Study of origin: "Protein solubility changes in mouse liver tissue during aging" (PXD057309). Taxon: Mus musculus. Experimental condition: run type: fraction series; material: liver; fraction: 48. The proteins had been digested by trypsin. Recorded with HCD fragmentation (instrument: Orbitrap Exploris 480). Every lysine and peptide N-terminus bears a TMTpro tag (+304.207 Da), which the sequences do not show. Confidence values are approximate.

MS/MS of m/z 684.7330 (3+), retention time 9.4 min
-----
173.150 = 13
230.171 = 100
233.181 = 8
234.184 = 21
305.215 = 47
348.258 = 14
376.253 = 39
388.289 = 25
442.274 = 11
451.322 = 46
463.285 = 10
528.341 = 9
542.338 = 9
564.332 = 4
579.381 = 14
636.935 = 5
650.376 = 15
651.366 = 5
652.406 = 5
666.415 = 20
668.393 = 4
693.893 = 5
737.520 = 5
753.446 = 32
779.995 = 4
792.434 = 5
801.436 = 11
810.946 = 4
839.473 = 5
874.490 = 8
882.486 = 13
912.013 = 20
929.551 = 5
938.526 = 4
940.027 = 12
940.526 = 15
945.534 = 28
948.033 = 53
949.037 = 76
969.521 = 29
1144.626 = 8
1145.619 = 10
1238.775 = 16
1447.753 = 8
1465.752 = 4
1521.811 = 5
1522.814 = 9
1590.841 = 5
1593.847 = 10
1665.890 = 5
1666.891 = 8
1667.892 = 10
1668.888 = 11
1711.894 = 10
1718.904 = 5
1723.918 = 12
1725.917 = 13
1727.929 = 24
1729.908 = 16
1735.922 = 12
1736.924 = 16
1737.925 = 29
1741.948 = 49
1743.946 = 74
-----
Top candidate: ASTSKSESSQK
Reliability: very strong
Competing matches: none found
Molecular formula: C68[13C]21H153N17[15N]6O30
Intensity explained: 28%
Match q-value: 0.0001
Taxon: Mus musculus
Precursor neutral mass: 2051.177 Da
Annotated peaks: intact tag at 305.215, a1 at 348.258, b1 at 376.253, y1 at 451.322, b2 at 463.285, b5^2+ at 542.338, b3 at 564.332, y2 at 579.381, b7^2+ at 650.376, b4 at 651.366, y3 at 666.415, b8^2+ at 693.893, y4 at 753.446, b10-H2O^2+ at 792.434, b10^2+ at 801.436, y5 at 882.486, y6 at 969.521